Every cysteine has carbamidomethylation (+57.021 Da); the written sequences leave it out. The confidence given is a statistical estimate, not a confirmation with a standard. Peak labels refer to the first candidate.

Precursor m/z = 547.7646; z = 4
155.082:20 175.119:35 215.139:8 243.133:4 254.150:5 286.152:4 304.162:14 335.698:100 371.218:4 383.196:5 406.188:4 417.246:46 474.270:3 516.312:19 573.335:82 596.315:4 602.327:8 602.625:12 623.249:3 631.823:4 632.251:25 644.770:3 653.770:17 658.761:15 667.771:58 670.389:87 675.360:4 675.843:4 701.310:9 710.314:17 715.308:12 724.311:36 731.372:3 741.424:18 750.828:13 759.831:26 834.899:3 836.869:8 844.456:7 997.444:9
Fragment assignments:
155.082 → b2
175.119 → y1
215.139 → int. IE-CO
243.133 → int. IE
254.150 → int. PGV
286.152 → y2-H2O
304.162 → y2
335.698 → y6^2+
371.218 → y7^2+
383.196 → b4
417.246 → y3
516.312 → y4
573.335 → y5
602.625 → y17^3+
623.249 → b12-H2O^2+
631.823 → y12^2+
632.251 → b12^2+
658.761 → b13-H2O^2+
667.771 → b13^2+
670.389 → y6
715.308 → b14-H2O^2+
724.311 → b14^2+
741.424 → y7
750.828 → b15-H2O^2+
759.831 → b15^2+
834.899 → y16^2+
836.869 → b17^2+
997.444 → b10
Sequence: GPLDHDGFSAVEAIAPGVIER and a calcium ion in place of two protons (+37.947 Da), position not fixed by the fragments - 90%
Protein match: ATP synthase subunit alpha (atpA, P0ABB2)
Location: 119-139
Observed mass: 2187.029 Da

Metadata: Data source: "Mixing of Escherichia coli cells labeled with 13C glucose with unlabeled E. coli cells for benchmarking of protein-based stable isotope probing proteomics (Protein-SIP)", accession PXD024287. The specimen is from Escherichia coli. Sample details: strain: K-12; material: cell pellet; medium: M9 minimal medium with glucose. Proteins were subjected to digestion with trypsin. Acquisition: HCD on Q Exactive Plus.